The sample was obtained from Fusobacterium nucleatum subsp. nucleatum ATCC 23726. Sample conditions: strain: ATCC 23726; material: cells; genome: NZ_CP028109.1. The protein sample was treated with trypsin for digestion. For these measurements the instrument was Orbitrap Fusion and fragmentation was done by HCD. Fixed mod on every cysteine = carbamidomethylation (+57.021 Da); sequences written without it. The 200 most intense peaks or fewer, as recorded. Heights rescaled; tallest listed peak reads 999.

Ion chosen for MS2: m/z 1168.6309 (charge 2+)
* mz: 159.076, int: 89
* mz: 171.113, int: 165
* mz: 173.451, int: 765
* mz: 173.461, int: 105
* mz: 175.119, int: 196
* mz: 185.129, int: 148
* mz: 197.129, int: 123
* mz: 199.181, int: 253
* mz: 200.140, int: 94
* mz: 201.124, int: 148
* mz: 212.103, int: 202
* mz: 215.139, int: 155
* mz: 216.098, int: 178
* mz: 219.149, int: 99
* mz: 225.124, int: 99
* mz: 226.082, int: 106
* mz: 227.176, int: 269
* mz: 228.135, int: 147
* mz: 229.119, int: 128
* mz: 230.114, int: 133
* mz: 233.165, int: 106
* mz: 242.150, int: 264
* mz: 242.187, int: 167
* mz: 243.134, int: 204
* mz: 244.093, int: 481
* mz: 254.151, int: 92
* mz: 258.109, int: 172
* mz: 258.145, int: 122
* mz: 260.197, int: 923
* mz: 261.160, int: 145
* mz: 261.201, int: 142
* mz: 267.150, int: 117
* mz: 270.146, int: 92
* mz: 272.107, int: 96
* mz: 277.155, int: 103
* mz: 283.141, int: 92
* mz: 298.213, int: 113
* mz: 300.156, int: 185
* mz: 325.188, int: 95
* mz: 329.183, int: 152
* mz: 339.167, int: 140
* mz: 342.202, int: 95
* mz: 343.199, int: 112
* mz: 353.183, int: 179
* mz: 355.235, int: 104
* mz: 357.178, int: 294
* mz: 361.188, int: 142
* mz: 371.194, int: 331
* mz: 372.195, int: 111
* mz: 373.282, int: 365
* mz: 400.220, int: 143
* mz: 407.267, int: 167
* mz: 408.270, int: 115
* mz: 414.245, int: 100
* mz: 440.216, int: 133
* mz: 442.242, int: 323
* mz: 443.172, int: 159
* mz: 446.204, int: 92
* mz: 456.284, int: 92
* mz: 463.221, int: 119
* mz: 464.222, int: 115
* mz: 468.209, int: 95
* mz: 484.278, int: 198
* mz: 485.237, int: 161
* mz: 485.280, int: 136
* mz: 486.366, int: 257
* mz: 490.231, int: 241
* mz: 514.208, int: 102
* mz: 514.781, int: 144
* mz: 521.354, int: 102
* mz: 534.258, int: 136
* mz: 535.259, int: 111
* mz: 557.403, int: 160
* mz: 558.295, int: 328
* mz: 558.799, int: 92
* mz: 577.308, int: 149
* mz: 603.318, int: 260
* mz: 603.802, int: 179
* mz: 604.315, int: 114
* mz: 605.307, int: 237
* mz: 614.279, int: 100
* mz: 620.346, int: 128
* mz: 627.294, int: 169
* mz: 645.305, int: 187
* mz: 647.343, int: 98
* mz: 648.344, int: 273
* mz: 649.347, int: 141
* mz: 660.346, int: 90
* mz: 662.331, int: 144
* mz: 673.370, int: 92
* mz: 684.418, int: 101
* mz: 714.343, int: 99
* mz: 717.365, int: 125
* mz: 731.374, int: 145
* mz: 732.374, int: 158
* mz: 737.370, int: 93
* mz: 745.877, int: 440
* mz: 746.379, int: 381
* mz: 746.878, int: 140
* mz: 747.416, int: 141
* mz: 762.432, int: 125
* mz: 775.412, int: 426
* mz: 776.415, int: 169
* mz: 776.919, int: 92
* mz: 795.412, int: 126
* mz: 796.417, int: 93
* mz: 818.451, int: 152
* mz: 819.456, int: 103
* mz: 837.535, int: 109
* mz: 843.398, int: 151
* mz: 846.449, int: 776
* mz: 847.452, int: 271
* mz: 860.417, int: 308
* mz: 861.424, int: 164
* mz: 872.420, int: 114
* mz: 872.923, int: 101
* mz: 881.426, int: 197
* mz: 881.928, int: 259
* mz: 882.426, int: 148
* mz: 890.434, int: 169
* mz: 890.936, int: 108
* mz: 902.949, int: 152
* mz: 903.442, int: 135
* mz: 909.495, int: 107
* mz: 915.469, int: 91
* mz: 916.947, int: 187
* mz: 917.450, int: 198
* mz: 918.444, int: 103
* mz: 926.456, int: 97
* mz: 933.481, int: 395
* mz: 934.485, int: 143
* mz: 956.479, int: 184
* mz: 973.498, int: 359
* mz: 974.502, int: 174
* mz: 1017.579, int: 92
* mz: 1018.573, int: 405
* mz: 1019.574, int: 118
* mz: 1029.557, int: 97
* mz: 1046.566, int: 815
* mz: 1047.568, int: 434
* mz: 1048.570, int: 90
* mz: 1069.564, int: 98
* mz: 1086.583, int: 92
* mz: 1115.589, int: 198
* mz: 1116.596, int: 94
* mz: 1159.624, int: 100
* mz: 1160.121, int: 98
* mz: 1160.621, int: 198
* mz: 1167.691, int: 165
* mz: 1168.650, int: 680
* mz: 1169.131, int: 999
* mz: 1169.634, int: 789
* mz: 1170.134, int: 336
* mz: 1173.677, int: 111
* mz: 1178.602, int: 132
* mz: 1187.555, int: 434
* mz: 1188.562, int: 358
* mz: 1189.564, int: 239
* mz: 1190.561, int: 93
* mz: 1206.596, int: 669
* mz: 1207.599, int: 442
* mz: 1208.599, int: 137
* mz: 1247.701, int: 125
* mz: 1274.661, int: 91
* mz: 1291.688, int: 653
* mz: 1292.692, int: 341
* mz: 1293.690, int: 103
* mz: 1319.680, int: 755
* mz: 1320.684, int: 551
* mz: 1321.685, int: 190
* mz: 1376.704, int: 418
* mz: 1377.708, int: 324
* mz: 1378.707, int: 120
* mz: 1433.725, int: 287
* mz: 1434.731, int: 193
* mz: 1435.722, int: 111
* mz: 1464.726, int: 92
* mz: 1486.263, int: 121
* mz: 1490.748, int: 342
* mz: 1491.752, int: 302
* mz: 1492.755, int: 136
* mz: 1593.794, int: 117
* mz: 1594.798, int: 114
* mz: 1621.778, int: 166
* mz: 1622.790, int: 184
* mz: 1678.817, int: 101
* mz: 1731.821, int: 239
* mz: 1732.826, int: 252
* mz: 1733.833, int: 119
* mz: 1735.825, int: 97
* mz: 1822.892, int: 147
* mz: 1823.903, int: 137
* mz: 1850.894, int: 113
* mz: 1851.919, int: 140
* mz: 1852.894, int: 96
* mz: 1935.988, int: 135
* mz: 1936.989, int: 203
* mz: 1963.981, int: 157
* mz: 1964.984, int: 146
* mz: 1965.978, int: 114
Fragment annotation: y(2) +LK at 260.20, y(3) +I at 373.28, y(4) +L at 486.37, y(5) +A at 557.40, y(11) at 1017.58, b(4) at 442.24, b(5) +Y at 605.31, b(6) +G at 662.33, b(7) +L at 775.41, b(8) +A at 846.45, b(9) +S at 933.48, b(10) +L at 1046.57, b(11) +C at 1206.60, b(11)++ at 603.80, b(12) +I at 1319.68, b(12)++ at 660.35, b(13) +G at 1376.70, b(14) +G at 1433.73, b(14)++ at 717.37, b(15) +G at 1490.75, b(15)++ at 745.88, b(16) +M at 1621.78, b(17) +G at 1678.82, b(18)++ +T at 890.43, b(19) +A at 1850.89, b(20) +L at 1963.98, y(2)-H2O at 242.19, b(6)-NH3 at 645.31, b(9)-H2O at 915.47, b(15)-NH3++ at 737.37, b(18)-H2O++ at 881.43, b(19)-H2O++ at 916.95, a(4) at 414.25, a(5) at 577.31, a(7) at 747.42, a(8) at 818.45, a(10) at 1018.57, a(11) at 1178.60, a(12) at 1291.69, a(16) at 1593.79, a(19) at 1822.89, a(20) at 1935.99, prec-H2O++ at 1159.62, internal AS at 159.08, internal GL at 171.11, internal LA at 185.13, internal LI-CO at 199.18, internal SL at 201.12, internal GTA-H2O at 212.10, internal LI at 227.18, internal IGG at 228.14, internal VE at 229.12, internal GTA at 230.11, internal GLA at 242.15, internal ALI at 298.21, internal GLAS at 329.18, internal GTAL at 343.20, internal EYGL at 463.22, y(2) isotope at 261.20, b(15)++ isotope at 746.38, b(15)++ 2nd isotope at 746.88, b(7) isotope at 776.42, a(8) isotope at 819.46, b(8) isotope at 847.45, b(18)-H2O++ isotope at 881.93, b(18)-H2O++ 2nd isotope at 882.43, b(18)++ isotope at 890.94, b(19)-H2O++ isotope at 917.45, b(9) isotope at 934.49, a(10) isotope at 1019.57, b(10) isotope at 1047.57, b(10) 2nd isotope at 1048.57, prec-H2O++ isotope at 1160.12, prec-H2O++ 2nd isotope at 1160.62, b(11) isotope at 1207.60, b(11) 2nd isotope at 1208.60, a(12) isotope at 1292.69, a(12) 2nd isotope at 1293.69, b(12) isotope at 1320.68, b(12) 2nd isotope at 1321.69, b(13) isotope at 1377.71, b(13) 2nd isotope at 1378.71, b(14) isotope at 1434.73, b(14) 2nd isotope at 1435.72, b(15) isotope at 1491.75, b(15) 2nd isotope at 1492.76, a(16) isotope at 1594.80, b(16) isotope at 1622.79, a(19) isotope at 1823.90, a(20) isotope at 1936.99, b(20) isotope at 1964.98, b(20) 2nd isotope at 1965.98
Possible identities:
#1 RGVEYGLASLCIGGGMGTALILK, almost certain
Modified residues: only the fixed ones | Chemical formula: C102H174N28O30S2 | Backbone bonds with an ion: 18 of 22 | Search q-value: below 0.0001 | Taxon: Fusobacterium nucleatum | Neutral mass: 2335.247 Da | Order not fixed by the main ion series: R1-E4, L22-K23